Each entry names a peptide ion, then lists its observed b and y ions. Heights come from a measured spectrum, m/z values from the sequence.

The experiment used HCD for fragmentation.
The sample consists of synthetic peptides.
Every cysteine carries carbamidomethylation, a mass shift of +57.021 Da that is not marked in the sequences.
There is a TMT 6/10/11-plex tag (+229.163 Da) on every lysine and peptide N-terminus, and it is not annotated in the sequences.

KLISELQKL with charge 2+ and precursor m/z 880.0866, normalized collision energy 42
1270.8135 (180) = b7,
1172.7452 (120) = y8,
1142.7549 (180) = b6,
1059.6611 (160) = y7,
1029.6709 (410) = b5,
946.5771 (250) = y6,
900.6282 (160) = b4,
859.5450 (70) = y5,
813.5963 (320) = b3,
730.5024 (200) = y4,
700.5121 (480) = b2,
617.4184 (250) = y3,
587.4281 (999) = b1,
571.8811 (40) = b6++,
515.3391 (70) = b5++,
489.3598 (330) = y2,
450.8178 (30) = b4++

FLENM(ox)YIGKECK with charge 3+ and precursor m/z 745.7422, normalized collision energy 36
1859.9436 (143) = b11,
1858.9807 (143) = y11,
1192.7124 (285) = y6,
1079.6283 (856) = y5,
929.9940 (143) = y11++,
880.4436 (143) = b5,
733.4082 (714) = b4,
678.3915 (571) = y7++,
665.3490 (428) = y3,
619.3653 (856) = b3,
596.8599 (428) = y6++,
540.3178 (714) = y5++,
536.3064 (571) = y2,
511.8071 (285) = y4++,
490.3227 (571) = b2,
377.2386 (999) = b1,
376.2757 (285) = y1

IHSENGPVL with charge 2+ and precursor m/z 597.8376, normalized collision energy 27
867.4522 (240) = b6,
810.4307 (150) = b5,
696.3878 (110) = b4,
567.3452 (50) = b3,
532.2903 (999) = b8++,
499.2875 (40) = y5,
482.7561 (979) = b7++,
480.3132 (100) = b2,
434.2297 (579) = b6++,
405.7190 (70) = b5++,
385.2445 (80) = y4,
348.6975 (20) = b4++,
343.2543 (30) = b1,
328.2231 (190) = y3,
231.1703 (20) = y2

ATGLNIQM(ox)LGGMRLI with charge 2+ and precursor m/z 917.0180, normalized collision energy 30
1532.8287 (185) = y14,
1261.6755 (130) = y11,
1187.6655 (174) = b9,
1034.5486 (130) = y9,
927.5461 (337) = b7,
851.4707 (413) = b14++,
799.4875 (597) = b6,
794.9287 (510) = b13++,
759.4545 (228) = y7,
686.4034 (543) = b5,
646.3705 (282) = y6,
589.3490 (195) = y5,
572.3605 (500) = b4,
459.2765 (250) = b3,
402.2550 (565) = b2,
301.2073 (999) = b1,
245.1860 (87) = y2

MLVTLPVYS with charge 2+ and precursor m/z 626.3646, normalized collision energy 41
983.6161 (30) = b7,
884.5477 (30) = b6,
787.4949 (509) = b5,
674.4108 (999) = b4,
573.3632 (509) = b3,
474.2948 (450) = b2,
361.2107 (260) = b1,
269.1132 (150) = y2

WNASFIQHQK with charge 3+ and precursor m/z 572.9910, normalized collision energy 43
1076.5726 (80) = b7,
948.5141 (170) = b6,
835.4300 (719) = b5,
769.4518 (140) = y4,
688.3616 (999) = b4,
671.3487 (80) = b9++,
641.3932 (360) = y3,
601.3296 (490) = b3,
530.2924 (460) = b2,
504.3343 (899) = y2,
416.2495 (190) = b1,
376.2757 (879) = y1,
321.2003 (240) = y3++

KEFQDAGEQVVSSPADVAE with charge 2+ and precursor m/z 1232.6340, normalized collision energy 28
1863.9852 (40) = b13,
1776.9532 (50) = b12,
1689.9213 (110) = b11,
1590.8528 (120) = b10,
1491.7844 (80) = b9,
1363.7258 (100) = b8,
1358.6434 (20) = y14,
1177.6617 (80) = b6,
1159.1074 (250) = b18++,
1123.5889 (350) = b17++,
1106.6246 (330) = b5,
1101.5422 (20) = y11,
1074.0547 (539) = b16++,
1016.5412 (110) = b15++,
991.5977 (70) = b4,
973.4836 (20) = y10,
932.4963 (280) = b13++,
888.9803 (270) = b12++,
874.4153 (90) = y9,
863.5391 (50) = b3,
845.4642 (739) = b11++,
795.9301 (579) = b10++,
775.3469 (170) = y8,
746.3958 (360) = b9++,
716.4707 (70) = b2,
688.3148 (210) = y7,
601.2828 (999) = y6,
587.4281 (70) = b1,
433.1929 (20) = y4,
219.0975 (40) = y2

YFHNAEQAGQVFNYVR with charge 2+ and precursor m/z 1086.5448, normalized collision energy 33
1779.8562 (130) = y15,
1632.7877 (240) = y14,
1495.7288 (300) = y13,
1381.6859 (240) = y12,
1310.6488 (260) = y11,
1181.6062 (360) = y10,
1119.5421 (160) = b7,
1053.5476 (300) = y9,
991.4835 (280) = b6,
982.5105 (240) = y8,
862.4409 (310) = b5,
816.8975 (140) = y14++,
797.4304 (120) = y6,
791.4038 (509) = b4,
737.8674 (310) = b11++,
698.3621 (190) = y5,
688.3333 (300) = b10++,
677.3608 (599) = b3,
595.7932 (150) = b8++,
551.2936 (160) = y4,
540.3019 (899) = b2,
393.2336 (999) = b1,
175.1190 (559) = y1